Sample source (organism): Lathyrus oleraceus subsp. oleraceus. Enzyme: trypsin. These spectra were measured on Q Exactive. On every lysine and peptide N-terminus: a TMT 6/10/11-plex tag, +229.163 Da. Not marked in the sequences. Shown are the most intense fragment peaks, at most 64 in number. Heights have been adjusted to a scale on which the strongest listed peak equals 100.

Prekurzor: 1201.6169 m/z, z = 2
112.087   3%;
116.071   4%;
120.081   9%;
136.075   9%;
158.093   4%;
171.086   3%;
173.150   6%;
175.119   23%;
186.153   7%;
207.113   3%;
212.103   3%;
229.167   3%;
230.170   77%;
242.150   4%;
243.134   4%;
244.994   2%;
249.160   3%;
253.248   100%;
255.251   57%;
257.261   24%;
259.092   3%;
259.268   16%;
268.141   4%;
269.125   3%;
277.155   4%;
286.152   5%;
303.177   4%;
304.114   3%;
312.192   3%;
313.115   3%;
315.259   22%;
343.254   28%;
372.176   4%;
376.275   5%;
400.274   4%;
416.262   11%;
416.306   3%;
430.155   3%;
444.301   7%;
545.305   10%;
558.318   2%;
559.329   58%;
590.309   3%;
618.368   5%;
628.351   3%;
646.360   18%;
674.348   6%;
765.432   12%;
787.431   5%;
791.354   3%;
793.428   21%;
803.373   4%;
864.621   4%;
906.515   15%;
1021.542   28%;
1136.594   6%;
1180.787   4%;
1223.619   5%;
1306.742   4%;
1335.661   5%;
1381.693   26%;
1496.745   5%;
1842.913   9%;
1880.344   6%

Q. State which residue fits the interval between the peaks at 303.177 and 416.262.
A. Subtraction gives 113.085, which matches the residue mass of leucine or isoleucine (L/I) (113.084).

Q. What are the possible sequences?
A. LTDSFLDGTSSVYLEELQR (99%)

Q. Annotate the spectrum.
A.
intact tag	230.170
b3	559.329
b7	1021.542
b1	343.254
y12	1381.693
y1	175.119
a1	315.259
b5	793.428
b4	646.360
b6	906.515
a5	765.432
y3	416.262
y4	545.305
imm Y	136.075
imm F	120.081
b2	444.301
y9	1136.594
y5	674.348
y10	1223.619
y2-NH3	286.152
a4	618.368
b11-H2O	1335.661
y6	787.431
LEE internal	372.176
LE internal	243.134
y2	303.177
YL internal	277.155
y1-NH3	158.093
LQ internal	242.150
b4-H2O	628.351
EE internal	259.092
YL-CO internal	249.160
a2	416.306
TDS internal	304.114
imm R-NH3	112.087

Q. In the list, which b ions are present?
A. b1, b2, b3, b4, b5, b6 and b7.

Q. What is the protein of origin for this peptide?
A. 2-oxoglutarate dehydrogenase, mitochondrial (KIW84_035600, A0A9D4Y1Z3, Pisum sativum), residues 64 to 82.

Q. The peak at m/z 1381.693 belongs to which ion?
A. The ion at m/z 1381.693 is y12, corresponding to the last 12 residues (GTSSVYLEELQR), charge 1+.